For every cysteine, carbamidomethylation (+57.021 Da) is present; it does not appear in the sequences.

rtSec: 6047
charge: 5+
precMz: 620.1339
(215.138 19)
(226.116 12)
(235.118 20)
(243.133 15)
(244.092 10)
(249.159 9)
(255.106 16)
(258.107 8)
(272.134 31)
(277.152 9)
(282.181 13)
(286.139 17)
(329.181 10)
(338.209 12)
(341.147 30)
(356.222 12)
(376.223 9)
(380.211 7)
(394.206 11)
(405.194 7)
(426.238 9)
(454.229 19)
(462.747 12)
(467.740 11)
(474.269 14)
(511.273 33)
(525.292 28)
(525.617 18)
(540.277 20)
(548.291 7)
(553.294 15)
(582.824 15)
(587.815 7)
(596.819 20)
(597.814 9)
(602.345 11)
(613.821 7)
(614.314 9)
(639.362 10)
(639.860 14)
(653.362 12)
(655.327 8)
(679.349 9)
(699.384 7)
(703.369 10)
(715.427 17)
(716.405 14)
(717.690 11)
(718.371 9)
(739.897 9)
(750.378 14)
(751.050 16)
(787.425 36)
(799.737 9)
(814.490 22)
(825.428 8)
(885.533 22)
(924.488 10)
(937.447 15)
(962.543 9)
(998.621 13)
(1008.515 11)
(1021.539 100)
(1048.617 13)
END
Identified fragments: int LE-CO = 215.138, int PAG = 226.116, int PH = 235.118, int LE = 243.133, int AGD = 244.092, b2-NH3 = 255.106, int DAA = 258.107, b2 = 272.134, int GDL = 286.139, int PAGD = 341.147, y8-NH3^2+ = 454.229, y8^2+ = 462.747, y4 = 474.269, y9^2+ = 511.273, b10^2+ = 540.277, int PAGDLV = 553.294, b11-H2O^2+ = 587.815, b11^2+ = 596.819, b12^2+ = 653.362, y13^2+ = 703.369, y6 = 716.405, b13-NH3^2+ = 718.371, y7 = 787.425, y8 = 924.488, b9 = 1008.515, y9 = 1021.539
Proposed sequence: DRPPDKLDAAILFAPAGDLVPHALEALDR
Probability correct: 90%
Modifications: none
Molecular formula: C139H222N38O42
Calculated mass: 3095.6404 Da
Share of listed intensity explained: 54%
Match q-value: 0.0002
Protein: alcohol dehydrogenase (adh, A0A0K2GJZ1)
Protein positions: 217-245
Organism: Nitrospira moscoviensis
Precursor neutral mass: 3095.633 Da
Order not shown by the fragments: D1-R2, P3-A9, F13-A16, G17-V20, L24-E25, A26-R29

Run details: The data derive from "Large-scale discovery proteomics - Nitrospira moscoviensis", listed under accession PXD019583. The sample was sourced from Nitrospira moscoviensis. The sample: run type: fraction series; strain: M-1; genome: NZ_CP011801.1; material: cells; medium: NOB mineral salts medium with nitrite; setting: membrane bioreactor, steady state; extract: soluble protein fraction, high pH reversed-phase fractionated; fraction: high pH fraction 7. Protease: trypsin. The experiment used Q Exactive as its mass spectrometer.